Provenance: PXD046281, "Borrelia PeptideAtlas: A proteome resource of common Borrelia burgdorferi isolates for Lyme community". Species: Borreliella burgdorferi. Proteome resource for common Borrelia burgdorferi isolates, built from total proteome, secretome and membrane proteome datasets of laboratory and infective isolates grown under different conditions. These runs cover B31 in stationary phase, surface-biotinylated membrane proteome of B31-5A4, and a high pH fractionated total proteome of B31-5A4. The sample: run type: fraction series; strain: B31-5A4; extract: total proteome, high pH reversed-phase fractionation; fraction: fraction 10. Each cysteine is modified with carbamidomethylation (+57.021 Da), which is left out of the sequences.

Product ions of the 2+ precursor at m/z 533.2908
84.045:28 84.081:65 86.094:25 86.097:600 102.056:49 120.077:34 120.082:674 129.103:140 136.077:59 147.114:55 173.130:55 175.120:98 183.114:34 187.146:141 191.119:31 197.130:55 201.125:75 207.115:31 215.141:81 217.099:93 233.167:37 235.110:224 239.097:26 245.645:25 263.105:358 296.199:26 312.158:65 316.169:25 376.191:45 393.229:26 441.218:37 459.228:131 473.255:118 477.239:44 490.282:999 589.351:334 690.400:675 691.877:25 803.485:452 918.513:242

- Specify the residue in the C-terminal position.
  K, that is, lysine.

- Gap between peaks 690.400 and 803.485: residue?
  The gap amounts to 113.085; the matching residue is leucine or isoleucine (L/I) at residue mass 113.084.

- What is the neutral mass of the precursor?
  In daltons, 1064.567, from (m/z − 1.00728) × 2.

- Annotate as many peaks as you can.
  immonium E-H2O (84.05); immonium K-NH3 (84.08); immonium L/I (86.10); immonium E (102.06); y1-H2O (129.10); immonium Y (136.08); y1 (147.11); internal SI-CO (173.13); internal SI-H2O (183.11); internal IT-CO (187.15); internal IT-H2O (197.13); internal SI (201.13); internal IT (215.14); a2 (235.11); b2 (263.11); b3 (376.19); b4-H2O (459.23); b4 (477.24); y5 (589.35); y6 (690.40); y7 (803.49)

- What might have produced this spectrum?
  (+42.01)-YGITSILEK (0.90)

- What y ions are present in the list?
  y1, y5, y6 and y7.

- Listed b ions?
  b2, b3 and b4.